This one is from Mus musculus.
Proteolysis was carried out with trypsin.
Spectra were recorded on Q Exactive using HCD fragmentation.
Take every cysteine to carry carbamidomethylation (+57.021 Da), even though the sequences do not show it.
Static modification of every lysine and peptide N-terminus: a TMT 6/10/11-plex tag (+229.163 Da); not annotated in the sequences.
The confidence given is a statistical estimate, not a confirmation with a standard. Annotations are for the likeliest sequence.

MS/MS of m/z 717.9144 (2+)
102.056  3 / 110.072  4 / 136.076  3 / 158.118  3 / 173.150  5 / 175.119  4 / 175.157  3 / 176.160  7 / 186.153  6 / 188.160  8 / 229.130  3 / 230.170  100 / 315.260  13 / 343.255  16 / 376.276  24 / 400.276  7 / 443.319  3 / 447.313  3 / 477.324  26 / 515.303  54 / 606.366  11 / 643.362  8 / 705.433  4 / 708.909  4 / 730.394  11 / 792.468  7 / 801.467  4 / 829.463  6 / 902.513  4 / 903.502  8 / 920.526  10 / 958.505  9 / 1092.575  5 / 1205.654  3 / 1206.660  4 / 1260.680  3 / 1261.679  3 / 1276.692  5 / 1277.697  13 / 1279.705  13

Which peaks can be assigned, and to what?
376.276  y1
477.324  y2
606.366  y3
705.433  y4
792.468  y5
920.526  y6
1092.575  y8
343.255  b1
400.276  b2
515.303  b3
643.362  b4
730.394  b5
829.463  b6
958.505  b7
902.513  y6-H2O
903.502  y6-NH3
315.260  a1
801.467  a6
708.909  precursor-H2O++
102.056  immonium E
230.170  intact tag

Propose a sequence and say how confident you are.
- LGDQSVETK (confidence 0.99)

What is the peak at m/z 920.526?
The ion y6 accounts for m/z 920.526: the last 6 residues (QSVETK), charge 1+.